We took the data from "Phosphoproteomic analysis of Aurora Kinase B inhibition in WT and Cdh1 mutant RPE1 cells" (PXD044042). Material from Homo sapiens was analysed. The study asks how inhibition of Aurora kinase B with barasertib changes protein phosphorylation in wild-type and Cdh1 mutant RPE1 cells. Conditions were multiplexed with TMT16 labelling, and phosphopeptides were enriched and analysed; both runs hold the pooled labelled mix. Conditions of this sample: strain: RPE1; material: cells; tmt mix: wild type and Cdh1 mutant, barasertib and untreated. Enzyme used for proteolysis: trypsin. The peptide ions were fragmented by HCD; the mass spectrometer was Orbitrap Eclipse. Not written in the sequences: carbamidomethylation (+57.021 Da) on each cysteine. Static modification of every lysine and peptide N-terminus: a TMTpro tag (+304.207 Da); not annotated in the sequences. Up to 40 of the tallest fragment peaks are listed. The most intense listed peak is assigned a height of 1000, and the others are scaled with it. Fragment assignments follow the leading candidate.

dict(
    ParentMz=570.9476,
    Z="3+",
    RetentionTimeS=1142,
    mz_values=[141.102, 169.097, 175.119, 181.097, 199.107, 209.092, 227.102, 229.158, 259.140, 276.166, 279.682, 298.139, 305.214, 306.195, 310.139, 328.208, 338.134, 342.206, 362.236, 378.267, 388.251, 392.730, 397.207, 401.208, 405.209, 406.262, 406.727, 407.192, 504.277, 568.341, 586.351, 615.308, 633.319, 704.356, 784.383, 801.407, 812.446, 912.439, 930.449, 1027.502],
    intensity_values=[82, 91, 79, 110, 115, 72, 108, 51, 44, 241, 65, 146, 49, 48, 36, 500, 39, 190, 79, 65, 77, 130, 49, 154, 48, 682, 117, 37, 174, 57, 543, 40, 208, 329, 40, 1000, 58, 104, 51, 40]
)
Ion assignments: 801.407 [y_7], 406.262 [b_1], 586.351 [b_3-H3PO4], 704.356 [y_6], 276.166 [y_2], 633.319 [y_5], 504.277 [y_4], 401.208 [y_7^2+], 298.139 [internal EPA], 199.107 [internal PE-CO], 227.102 [internal PE], 912.439 [y_8-H2O], 169.097 [internal PA], 141.102 [internal PA-CO], 175.119 [y_1], 209.092 [internal PE-H2O], 378.267 [a_1], 812.446 [b_5-H3PO4], 930.449 [y_8], 397.207 [internal PAEV], 305.214 [cleaved tag], 405.209 [y_3], 259.140 [y_2-NH3], 784.383 [y_7-NH3], 1027.502 [y_9], 615.308 [y_5-H2O]
Best candidate: TPT(ph)PEPAEVETR
Confidence: 98%
Error: +0.7 ppm
Explained intensity: 75%
Taxon: Homo sapiens
Residues the ladder does not order: P2-T3